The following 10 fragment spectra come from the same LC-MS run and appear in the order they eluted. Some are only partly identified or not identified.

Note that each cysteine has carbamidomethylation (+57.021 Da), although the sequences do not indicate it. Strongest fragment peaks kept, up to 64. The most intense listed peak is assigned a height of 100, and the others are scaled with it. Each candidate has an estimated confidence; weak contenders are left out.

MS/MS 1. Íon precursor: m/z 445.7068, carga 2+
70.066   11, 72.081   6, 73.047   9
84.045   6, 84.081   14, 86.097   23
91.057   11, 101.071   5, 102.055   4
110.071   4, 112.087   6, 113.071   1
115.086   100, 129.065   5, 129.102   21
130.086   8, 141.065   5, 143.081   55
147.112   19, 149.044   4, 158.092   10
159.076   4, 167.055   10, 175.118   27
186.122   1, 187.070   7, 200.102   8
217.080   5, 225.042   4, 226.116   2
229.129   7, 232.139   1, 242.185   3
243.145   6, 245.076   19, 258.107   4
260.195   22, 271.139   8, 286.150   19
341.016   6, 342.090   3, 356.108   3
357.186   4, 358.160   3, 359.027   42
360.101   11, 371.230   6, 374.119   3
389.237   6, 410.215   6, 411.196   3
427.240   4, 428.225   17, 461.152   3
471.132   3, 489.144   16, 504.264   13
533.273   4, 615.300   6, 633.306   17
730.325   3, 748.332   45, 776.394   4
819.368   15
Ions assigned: 147.112 y1 +K; 260.195 y2 +L; 389.237 y3 +E; 504.264 y4 +D; 633.306 y5 +E; 748.332 y6 +D; 819.368 y7 +A; 143.081 b2 +AA; 258.107 b3 +D; 129.102 y1-H2O; 130.086 y1-NH3; 242.185 y2-H2O; 371.230 y3-H2O; 615.300 y5-H2O; 730.325 y6-H2O; 115.086 a2; 159.076 int. AD-CO; 187.070 int. AD; 217.080 int. DE-CO; 245.076 int. DE; 342.090 int. DED-H2O; 356.108 int. EDE-H2O; 358.160 int. DEL; 360.101 int. DED; 374.119 int. EDE; 489.144 int. DEDE; 84.045 immonium E-H2O; 84.081 immonium K-NH3; 86.097 immonium L/I; 102.055 immonium E
First choice: AADEDELK
Chance of being right: 99%
Also possible: nothing close
Calculated monoisotopic mass: 889.4029 Da
Share of listed intensity explained: 63%
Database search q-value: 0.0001
Taxon: Mus musculus

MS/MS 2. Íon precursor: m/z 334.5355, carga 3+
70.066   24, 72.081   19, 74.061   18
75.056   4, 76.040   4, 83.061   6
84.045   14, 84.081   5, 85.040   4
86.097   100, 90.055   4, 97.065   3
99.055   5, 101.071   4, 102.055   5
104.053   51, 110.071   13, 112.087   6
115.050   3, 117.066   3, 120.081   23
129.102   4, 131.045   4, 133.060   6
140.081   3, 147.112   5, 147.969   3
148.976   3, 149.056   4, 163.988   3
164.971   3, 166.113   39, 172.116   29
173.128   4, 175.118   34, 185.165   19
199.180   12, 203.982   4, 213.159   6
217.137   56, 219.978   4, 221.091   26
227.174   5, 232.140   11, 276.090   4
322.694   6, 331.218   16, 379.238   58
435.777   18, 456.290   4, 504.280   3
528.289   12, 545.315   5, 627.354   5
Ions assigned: 175.118 y1 +R; 331.218 y2 +R; 166.113 y2^2+; 545.315 y4 +VD; 322.694 y5^2+ +V; 379.238 y6^2+ +L; 435.777 y7^2+ +I; 528.289 y4-NH3; 627.354 y5-NH3; 217.137 a2; 185.165 int. LV-CO; 199.180 int. IL-CO; 213.159 int. LV; 227.174 int. IL; 72.081 immonium V; 86.097 immonium L/I; 104.053 immonium M; 112.087 immonium R-NH3
First choice: MILVVDRR
Chance of being right: 99%
Also possible: nothing close
Calculated monoisotopic mass: 1000.5852 Da
Share of listed intensity explained: 64%
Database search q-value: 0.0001
Taxon: Mus musculus

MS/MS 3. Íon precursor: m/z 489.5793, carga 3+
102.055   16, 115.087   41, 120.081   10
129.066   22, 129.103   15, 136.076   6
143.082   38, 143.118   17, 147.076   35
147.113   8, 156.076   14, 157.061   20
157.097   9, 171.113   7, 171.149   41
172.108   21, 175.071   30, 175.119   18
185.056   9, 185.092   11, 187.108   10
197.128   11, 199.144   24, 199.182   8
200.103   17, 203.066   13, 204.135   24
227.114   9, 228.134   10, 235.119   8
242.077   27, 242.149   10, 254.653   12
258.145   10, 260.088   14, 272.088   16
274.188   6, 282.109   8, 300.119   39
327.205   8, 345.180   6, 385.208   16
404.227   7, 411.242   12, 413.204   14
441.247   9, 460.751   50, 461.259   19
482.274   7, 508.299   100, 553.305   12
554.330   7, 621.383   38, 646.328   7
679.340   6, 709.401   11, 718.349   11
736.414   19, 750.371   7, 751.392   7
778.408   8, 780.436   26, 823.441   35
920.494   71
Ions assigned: 175.119 y1 +R; 274.188 y2 +V; 411.242 y3 +H; 508.299 y4 +P; 254.653 y4^2+; 621.383 y5 +I; 736.414 y6 +D; 823.441 y7 +S; 920.494 y8 +P; 460.751 y8^2+; 175.071 b2 +SS; 157.061 b2-H2O; 272.088 b3-H2O; 147.076 a2; 242.077 int. DSG-H2O; 258.145 int. SGL; 260.088 int. DSG; 282.109 int. PSD-H2O; 300.119 int. PSD; 413.204 int. LPSD
First choice: SSDSGLPSDIPHVR
Chance of being right: 99%
Also possible: nothing close
Calculated monoisotopic mass: 1465.7161 Da
Share of listed intensity explained: 49%
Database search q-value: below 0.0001
Taxon: Mus musculus

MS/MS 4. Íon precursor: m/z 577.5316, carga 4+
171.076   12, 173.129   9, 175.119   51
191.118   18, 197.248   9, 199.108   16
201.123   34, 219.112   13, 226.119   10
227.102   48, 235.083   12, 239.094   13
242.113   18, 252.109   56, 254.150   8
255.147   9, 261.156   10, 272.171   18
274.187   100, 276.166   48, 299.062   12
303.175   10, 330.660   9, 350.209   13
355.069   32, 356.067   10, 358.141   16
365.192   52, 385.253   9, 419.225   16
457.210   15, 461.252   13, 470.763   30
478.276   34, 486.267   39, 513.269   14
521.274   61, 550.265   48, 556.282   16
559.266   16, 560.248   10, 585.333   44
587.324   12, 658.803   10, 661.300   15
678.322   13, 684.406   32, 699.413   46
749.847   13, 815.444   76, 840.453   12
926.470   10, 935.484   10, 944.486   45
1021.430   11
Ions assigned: 261.156 y2 +NK; 419.225 y4 +GT; 550.265 y5 +M; 678.322 y6 +Q; 252.109 b2 +NH; 365.192 b3 +I; 478.276 b4 +L; 658.803 b11^2+; 661.300 y6-NH3; 330.660 y6-H2O^2+; 235.083 b2-NH3; 461.252 b4-NH3; 749.847 b13-H2O^2+
First choice: NHILPPMDHCTISLQMGTNK
Chance of being right: 90%
Also possible: nothing close
Calculated monoisotopic mass: 2306.0970 Da
Share of listed intensity explained: 23%
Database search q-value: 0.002
Taxon: Mus musculus

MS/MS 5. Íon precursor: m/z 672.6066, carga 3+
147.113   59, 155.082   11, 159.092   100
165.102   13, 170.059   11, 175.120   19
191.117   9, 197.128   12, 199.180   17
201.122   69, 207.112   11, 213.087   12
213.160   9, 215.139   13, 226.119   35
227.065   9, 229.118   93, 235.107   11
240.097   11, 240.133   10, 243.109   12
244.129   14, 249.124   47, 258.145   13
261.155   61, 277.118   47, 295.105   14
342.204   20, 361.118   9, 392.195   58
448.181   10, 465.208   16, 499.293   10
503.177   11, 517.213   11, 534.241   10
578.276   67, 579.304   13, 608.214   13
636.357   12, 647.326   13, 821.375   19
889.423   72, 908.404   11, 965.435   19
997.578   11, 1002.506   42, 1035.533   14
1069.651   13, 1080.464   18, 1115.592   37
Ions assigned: 147.113 y1 +K; 261.155 y2 +N; 392.195 y3 +M; 578.276 y4 +W; 821.375 y6 +GW; 908.404 y7 +S; 965.435 y8 +G; 1080.464 y9 +D; 277.118 b2 +FE; 448.181 b4 +GN; 608.214 b5 +C; 244.129 y2-NH3; 249.124 a2; 361.118 int. CAE; 159.092 immonium W
First choice: FEGNCAEQDGSGWWMNK
Chance of being right: 99%
Also possible: nothing close
Calculated monoisotopic mass: 2014.7938 Da
Share of listed intensity explained: 44%
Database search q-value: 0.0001
Taxon: Mus musculus

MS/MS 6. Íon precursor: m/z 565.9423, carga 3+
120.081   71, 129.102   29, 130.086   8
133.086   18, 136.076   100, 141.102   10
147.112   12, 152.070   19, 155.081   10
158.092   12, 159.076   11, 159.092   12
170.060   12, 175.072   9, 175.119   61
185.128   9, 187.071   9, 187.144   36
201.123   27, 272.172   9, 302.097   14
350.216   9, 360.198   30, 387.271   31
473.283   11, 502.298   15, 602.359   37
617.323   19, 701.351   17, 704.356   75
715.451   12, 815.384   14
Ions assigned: 175.119 y1 +R; 387.271 y3 +IV; 502.298 y4 +D; 617.323 y5 +D; 704.356 y6 +S; 158.092 y1-NH3; 815.384 y7-NH3; 350.216 int. VHL; 120.081 immonium F; 136.076 immonium Y
First choice: GM[+15.9949]VHLFYQSDDIVR
Chance of being right: 90%
Also possible: nothing close
Calculated monoisotopic mass: 1694.8086 Da
Share of listed intensity explained: 53%
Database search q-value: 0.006
Taxon: Mus musculus

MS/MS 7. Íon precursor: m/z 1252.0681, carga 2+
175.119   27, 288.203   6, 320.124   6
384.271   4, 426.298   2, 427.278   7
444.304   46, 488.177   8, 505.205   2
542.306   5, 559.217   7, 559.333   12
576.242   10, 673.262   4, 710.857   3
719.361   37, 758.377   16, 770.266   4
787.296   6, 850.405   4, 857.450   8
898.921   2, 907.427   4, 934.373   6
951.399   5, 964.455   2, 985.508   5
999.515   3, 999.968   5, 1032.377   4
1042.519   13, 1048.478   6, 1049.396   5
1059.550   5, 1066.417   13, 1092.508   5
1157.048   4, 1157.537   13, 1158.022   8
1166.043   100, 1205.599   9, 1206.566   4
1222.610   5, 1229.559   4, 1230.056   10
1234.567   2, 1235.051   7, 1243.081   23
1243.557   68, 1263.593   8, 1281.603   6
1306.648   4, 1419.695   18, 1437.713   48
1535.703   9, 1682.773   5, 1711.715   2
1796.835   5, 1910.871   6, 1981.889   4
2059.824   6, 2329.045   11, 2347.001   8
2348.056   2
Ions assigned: 175.119 y1 +R; 444.304 y3 +LR; 559.333 y4 +D; 1059.550 y9; 1222.610 y10 +Y; 1437.713 y12 +NT; 719.361 y12^2+; 850.405 y14^2+ +FD; 907.427 y15^2+ +N; 964.455 y16^2+ +N; 999.968 y17^2+ +A; 1092.508 y19^2+ +AN; 1166.043 y20^2+ +F; 320.124 b3 +GDF; 505.205 b5 +AN; 576.242 b6 +A; 951.399 b9 +NNF; 1066.417 b10 +D; 2059.824 b19; 2329.045 b21 +LR; 427.278 y3-NH3; 542.306 y4-NH3; 758.377 y6-NH3; 857.450 y7-NH3; 985.508 y8-NH3; 1042.519 y9-NH3; 1205.599 y10-NH3; 1306.648 y11-NH3; 1419.695 y12-H2O; 1535.703 y13-NH3; 1682.773 y14-NH3; 1796.835 y15-NH3; 898.921 y15-NH3^2+; 1910.871 y16-NH3; 1981.889 y17-NH3; 1048.478 y18-NH3^2+; 1157.048 y20-H2O^2+; 1157.537 y20-NH3^2+; 488.177 b5-NH3; 559.217 b6-NH3; 673.262 b7-NH3; 787.296 b8-NH3; 934.373 b9-NH3; 1049.396 b10-NH3; 1711.715 b16-NH3; 1243.557 prec-NH3^2+
First choice: GDFANANNFDNTYGQVSEDLRR
Chance of being right: 99%
Also possible: nothing close
Calculated monoisotopic mass: 2502.1160 Da
Share of listed intensity explained: 84%
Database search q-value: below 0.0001
Taxon: Mus musculus

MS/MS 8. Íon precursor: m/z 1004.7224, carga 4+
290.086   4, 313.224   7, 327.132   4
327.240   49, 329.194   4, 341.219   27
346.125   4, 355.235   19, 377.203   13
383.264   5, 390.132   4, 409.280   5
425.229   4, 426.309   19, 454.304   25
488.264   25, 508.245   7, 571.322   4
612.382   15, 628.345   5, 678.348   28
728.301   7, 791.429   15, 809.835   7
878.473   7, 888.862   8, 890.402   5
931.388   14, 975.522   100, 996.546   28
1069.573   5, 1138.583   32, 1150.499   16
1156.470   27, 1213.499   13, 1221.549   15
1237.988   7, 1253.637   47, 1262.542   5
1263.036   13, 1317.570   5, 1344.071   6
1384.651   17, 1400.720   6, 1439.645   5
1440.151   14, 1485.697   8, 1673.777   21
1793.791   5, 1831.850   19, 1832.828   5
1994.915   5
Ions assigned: 377.203 y3 +TEK; 508.245 y4 +M; 678.348 y6 +GL; 791.429 y7 +L; 878.473 y8 +S; 975.522 y9 +P; 488.264 y9^2+; 1138.583 y10 +Y; 1384.651 y12 +MD; 1485.697 y13 +T; 1673.777 y15 +ST; 1831.850 y17 +SA; 1994.915 y18 +Y; 1150.499 y31^3+; 355.235 b4; 454.304 b5 +V; 1439.645 b27^2+; 1069.573 b11-H2O; 327.240 a4; 426.309 a5; 327.132 int. PND; 341.219 int. AGIV; 383.264 int. GIVL; 1440.151 b27^2+ isotope
First choice: LAGIVLPNDGHCHIGTDNHYSASTTMDYPSLGLMTEK
Chance of being right: 90%
Also possible: nothing close
Calculated monoisotopic mass: 4014.8550 Da
Share of listed intensity explained: 64%
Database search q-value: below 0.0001
Taxon: Mus musculus

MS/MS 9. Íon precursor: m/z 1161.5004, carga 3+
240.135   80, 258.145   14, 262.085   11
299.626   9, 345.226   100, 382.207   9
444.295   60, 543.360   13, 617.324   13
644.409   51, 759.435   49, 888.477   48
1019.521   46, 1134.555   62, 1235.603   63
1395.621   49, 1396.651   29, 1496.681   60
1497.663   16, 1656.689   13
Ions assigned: 345.226 y3 +GLR; 444.295 y4 +V; 543.360 y5 +V; 644.409 y6 +T; 759.435 y7 +D; 888.477 y8 +E; 1019.521 y9 +M; 1134.555 y10 +D; 1235.603 y11 +T; 1395.621 y12 +C; 1496.681 y13 +T; 1656.689 y14 +C; 258.145 b3 +GTV; 617.324 b6 +YPV; 240.135 b3-H2O; 262.085 int. TC; 382.207 int. PVGQ
First choice: GTVYPVGQFWEEGCDTCTCTDMEDTVVGLR
Chance of being right: 90%
Also possible: nothing close
Calculated monoisotopic mass: 3481.4571 Da
Share of listed intensity explained: 93%
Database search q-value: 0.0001
Taxon: Mus musculus

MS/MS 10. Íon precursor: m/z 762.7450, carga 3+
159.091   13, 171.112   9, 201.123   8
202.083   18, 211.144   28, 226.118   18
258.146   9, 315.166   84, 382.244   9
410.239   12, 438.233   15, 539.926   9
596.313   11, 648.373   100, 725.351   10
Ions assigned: 438.233 y3 +YQK; 648.373 y5 +PL; 202.083 b2 +NS; 315.166 b3 +L; 258.146 y2-NH3; 410.239 b4-H2O; 171.112 int. GL; 201.123 int. SL; 211.144 int. IP; 226.118 int. PAG; 159.091 immonium W
First choice: NSLIPAGLAWEEMLLPLYQK
Chance of being right: 60%
Also possible: nothing close

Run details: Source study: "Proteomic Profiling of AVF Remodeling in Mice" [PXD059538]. The specimen is from Mus musculus. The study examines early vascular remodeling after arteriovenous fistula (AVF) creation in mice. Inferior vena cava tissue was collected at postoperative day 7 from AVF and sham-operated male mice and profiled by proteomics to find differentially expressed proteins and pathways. Recorded for this sample: material: inferior vena cava tissue; time: postoperative day 7. Protease used: trypsin. Analysis was carried out on Q Exactive HF.